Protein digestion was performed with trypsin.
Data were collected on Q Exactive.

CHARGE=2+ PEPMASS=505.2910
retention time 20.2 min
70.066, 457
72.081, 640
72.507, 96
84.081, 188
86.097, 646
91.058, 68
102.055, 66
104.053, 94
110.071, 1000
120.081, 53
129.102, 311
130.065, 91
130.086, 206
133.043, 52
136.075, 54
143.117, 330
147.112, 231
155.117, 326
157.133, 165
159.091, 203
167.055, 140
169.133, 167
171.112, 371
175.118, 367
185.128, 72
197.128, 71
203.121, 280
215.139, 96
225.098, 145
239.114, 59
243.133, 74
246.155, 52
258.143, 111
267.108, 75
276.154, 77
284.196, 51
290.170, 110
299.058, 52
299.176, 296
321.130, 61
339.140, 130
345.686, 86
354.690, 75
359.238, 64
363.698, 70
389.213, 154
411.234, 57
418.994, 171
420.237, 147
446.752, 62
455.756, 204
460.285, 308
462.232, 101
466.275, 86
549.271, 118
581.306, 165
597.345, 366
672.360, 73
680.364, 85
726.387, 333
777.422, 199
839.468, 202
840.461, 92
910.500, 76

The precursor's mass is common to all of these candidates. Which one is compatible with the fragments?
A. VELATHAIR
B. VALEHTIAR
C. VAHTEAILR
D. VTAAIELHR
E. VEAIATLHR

B.

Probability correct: 99%
Peak annotations:
imm. V	72.081
imm. L/I	86.097
imm. E	102.055
imm. H	110.071
a2	143.117
internal-AL-28	157.133
b2	171.112
y1	175.118
internal-AL	185.128
internal-TI-18	197.128
internal-TI	215.139
internal-HT	239.114
internal-LE	243.133
y2	246.155
internal-EH	267.108
b3	284.196
y5-18^2	290.170
y5^2	299.176
y6-18^2	354.690
y3	359.238
y6^2	363.698
y7-18^2	411.234
y7^2	420.237
y8-18^2	446.752
y8^2	455.756
y4	460.285
y5	597.345
y6	726.387
y7	839.468
y8	910.500